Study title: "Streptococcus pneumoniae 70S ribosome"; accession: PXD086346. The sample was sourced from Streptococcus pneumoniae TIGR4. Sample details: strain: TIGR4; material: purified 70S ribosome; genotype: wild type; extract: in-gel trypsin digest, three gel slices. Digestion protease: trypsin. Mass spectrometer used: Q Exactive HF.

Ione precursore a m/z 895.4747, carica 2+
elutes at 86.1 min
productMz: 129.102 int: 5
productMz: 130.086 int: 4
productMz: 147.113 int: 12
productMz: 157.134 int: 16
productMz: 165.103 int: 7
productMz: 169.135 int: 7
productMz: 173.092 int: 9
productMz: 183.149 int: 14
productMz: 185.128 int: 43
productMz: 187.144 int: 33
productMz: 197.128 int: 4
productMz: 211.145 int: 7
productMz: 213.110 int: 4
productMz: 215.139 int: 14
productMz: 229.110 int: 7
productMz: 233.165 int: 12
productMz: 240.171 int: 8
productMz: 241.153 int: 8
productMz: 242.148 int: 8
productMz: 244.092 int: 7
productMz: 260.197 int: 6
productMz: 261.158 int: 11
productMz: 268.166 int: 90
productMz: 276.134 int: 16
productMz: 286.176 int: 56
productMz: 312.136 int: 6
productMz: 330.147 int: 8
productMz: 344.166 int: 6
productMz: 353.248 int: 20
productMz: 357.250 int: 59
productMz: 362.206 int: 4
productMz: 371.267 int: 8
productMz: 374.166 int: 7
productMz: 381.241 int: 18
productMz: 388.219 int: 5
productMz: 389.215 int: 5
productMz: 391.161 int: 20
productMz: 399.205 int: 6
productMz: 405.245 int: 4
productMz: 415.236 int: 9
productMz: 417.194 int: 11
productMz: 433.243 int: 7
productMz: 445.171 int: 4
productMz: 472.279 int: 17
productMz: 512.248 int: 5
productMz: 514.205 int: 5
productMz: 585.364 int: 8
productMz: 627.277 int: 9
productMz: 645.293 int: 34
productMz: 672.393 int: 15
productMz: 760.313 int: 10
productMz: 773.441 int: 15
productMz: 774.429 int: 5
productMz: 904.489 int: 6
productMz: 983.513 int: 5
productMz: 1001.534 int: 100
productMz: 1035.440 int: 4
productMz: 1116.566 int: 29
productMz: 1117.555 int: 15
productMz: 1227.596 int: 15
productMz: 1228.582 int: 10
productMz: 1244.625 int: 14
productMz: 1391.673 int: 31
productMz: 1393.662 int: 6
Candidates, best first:
#1 IATIFQDPMTSLDPIK, near certain
Explained intensity: 74%; Bond coverage: 13 of 15; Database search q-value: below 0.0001; From protein: Oligopeptide transport ATP-binding protein AmiE (amiE, P0A2U8); Residues: 97-112; Species: Streptococcus pneumoniae; Neutral mass: 1788.935 Da
Assignments:
productMz: 129.102 int: 5 assignment: y1-18
productMz: 130.086 int: 4 assignment: y1-17
productMz: 147.113 int: 12 assignment: y1
productMz: 157.134 int: 16 assignment: a2
productMz: 165.103 int: 7 assignment: unknown
productMz: 169.135 int: 7 assignment: unknown
productMz: 173.092 int: 9 assignment: internal-AT
productMz: 183.149 int: 14 assignment: internal-PI-28
productMz: 185.128 int: 43 assignment: b2
productMz: 187.144 int: 33 assignment: internal-TI-28
productMz: 197.128 int: 4 assignment: internal-TI-18
productMz: 211.145 int: 7 assignment: internal-PI
productMz: 213.110 int: 4 assignment: unknown
productMz: 215.139 int: 14 assignment: internal-TI
productMz: 229.110 int: 7 assignment: unknown
productMz: 233.165 int: 12 assignment: internal-IF-28
productMz: 240.171 int: 8 assignment: unknown
productMz: 241.153 int: 8 assignment: unknown
productMz: 242.148 int: 8 assignment: unknown
productMz: 244.092 int: 7 assignment: internal-QD
productMz: 260.197 int: 6 assignment: y2
productMz: 261.158 int: 11 assignment: internal-IF
productMz: 268.166 int: 90 assignment: b3-18
productMz: 276.134 int: 16 assignment: internal-FQ
productMz: 286.176 int: 56 assignment: b3
productMz: 312.136 int: 6 assignment: internal-PMT-18
productMz: 330.147 int: 8 assignment: internal-PMT
productMz: 344.166 int: 6 assignment: unknown
productMz: 353.248 int: 20 assignment: unknown
productMz: 357.250 int: 59 assignment: y3
productMz: 362.206 int: 4 assignment: internal-TIF
productMz: 371.267 int: 8 assignment: unknown
productMz: 374.166 int: 7 assignment: unknown
productMz: 381.241 int: 18 assignment: unknown
productMz: 388.219 int: 5 assignment: unknown
productMz: 389.215 int: 5 assignment: unknown
productMz: 391.161 int: 20 assignment: internal-FQD
productMz: 399.205 int: 6 assignment: unknown
productMz: 405.245 int: 4 assignment: unknown
productMz: 415.236 int: 9 assignment: unknown
productMz: 417.194 int: 11 assignment: unknown
productMz: 433.243 int: 7 assignment: internal-ATIF
productMz: 445.171 int: 4 assignment: unknown
productMz: 472.279 int: 17 assignment: y4
productMz: 512.248 int: 5 assignment: unknown
productMz: 514.205 int: 5 assignment: unknown
productMz: 585.364 int: 8 assignment: y5
productMz: 627.277 int: 9 assignment: unknown
productMz: 645.293 int: 34 assignment: internal-PMTSLD
productMz: 672.393 int: 15 assignment: y6
productMz: 760.313 int: 10 assignment: unknown
productMz: 773.441 int: 15 assignment: y7
productMz: 774.429 int: 5 assignment: unknown
productMz: 904.489 int: 6 assignment: y8
productMz: 983.513 int: 5 assignment: unknown
productMz: 1001.534 int: 100 assignment: y9
productMz: 1035.440 int: 4 assignment: unknown
productMz: 1116.566 int: 29 assignment: y10
productMz: 1117.555 int: 15 assignment: unknown
productMz: 1227.596 int: 15 assignment: y11-17
productMz: 1228.582 int: 10 assignment: unknown
productMz: 1244.625 int: 14 assignment: y11
productMz: 1391.673 int: 31 assignment: unknown
productMz: 1393.662 int: 6 assignment: unknown